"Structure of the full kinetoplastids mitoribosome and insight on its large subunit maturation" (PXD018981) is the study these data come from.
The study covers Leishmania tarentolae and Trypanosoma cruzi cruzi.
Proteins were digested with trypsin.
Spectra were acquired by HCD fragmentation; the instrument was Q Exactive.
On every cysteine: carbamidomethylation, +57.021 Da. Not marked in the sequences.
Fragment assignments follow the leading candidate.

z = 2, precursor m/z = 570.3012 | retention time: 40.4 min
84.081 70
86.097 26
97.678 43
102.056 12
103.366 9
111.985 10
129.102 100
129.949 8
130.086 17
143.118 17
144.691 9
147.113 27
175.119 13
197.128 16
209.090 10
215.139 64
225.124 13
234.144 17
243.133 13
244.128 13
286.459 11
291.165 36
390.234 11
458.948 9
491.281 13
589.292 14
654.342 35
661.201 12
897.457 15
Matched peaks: [(147.11, "y1"), (234.14, "y2"), (291.17, "y3"), (390.23, "y4"), (491.28, "y5"), (654.34, "y6"), (897.46, "y8"), (243.13, "b2"), (129.10, "y1-H2O"), (130.09, "y1-NH3"), (225.12, "b2-H2O"), (102.06, "a1"), (215.14, "a2"), (244.13, "internal DK"), (84.08, "immonium K-NH3"), (86.10, "immonium L/I")]
Peptide: ELDKYTVGSK
Match confidence: very high
Precursor error: +0.7 ppm
Share of listed intensity explained: 73%
Backbone bonds with an ion: 7 of 9
Protein match: Uncharacterized protein (LtaPh_3535400, A0A640KU25)
Position in protein: 163-172
Organism: Leishmania tarentolae
Precursor neutral mass: 1138.588 Da
Order not fixed by the main ion series: E1-L2, D3-K4